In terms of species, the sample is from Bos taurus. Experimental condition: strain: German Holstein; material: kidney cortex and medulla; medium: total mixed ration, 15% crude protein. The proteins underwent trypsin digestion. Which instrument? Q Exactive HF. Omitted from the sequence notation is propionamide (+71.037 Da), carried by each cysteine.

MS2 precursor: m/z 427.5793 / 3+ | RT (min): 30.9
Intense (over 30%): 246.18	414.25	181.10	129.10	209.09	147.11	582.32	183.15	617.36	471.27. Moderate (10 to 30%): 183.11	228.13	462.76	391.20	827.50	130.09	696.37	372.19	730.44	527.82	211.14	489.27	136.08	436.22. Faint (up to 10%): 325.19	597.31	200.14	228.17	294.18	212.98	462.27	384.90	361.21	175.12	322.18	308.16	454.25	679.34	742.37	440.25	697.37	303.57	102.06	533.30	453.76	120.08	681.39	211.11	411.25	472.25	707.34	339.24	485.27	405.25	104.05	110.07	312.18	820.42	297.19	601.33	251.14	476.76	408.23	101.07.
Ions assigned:
101.07 → Q immonium
102.06 → a1
129.10 → y1-18
130.09 → y1-17
147.11 → y1
183.15 → int(PL-28)
200.14 → int(LN-28)
209.09 → b2-18
211.14 → int(PL)
228.13 → int(LN)
228.17 → y2-18
246.18 → y2
322.18 → b3-18
325.19 → int(PLN)
339.24 → int(PIK)
361.21 → y3
372.19 → int(KQD)
405.25 → y7-18^2
414.25 → y7^2
436.22 → b4-18
462.27 → y8-18^2
462.76 → y8-17^2
471.27 → y8^2
472.25 → y4-17
485.27 → int(IKQD)
489.27 → y4
527.82 → y9^2
582.32 → int(PIKQD)
617.36 → y5
681.39 → int(PIKQDV)
730.44 → y6
827.50 → y7
Peptide: EPLNPIKQDVK
Est. probability: 0.99
PTMs: none
Elemental formula: C57H97N15O18
Monoisotopic mass: 1279.7136 Da
Error: +1.9 ppm
Bonds covered: 9 of 10
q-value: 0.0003
Organism: Bos taurus
Neutral mass: 1279.716 Da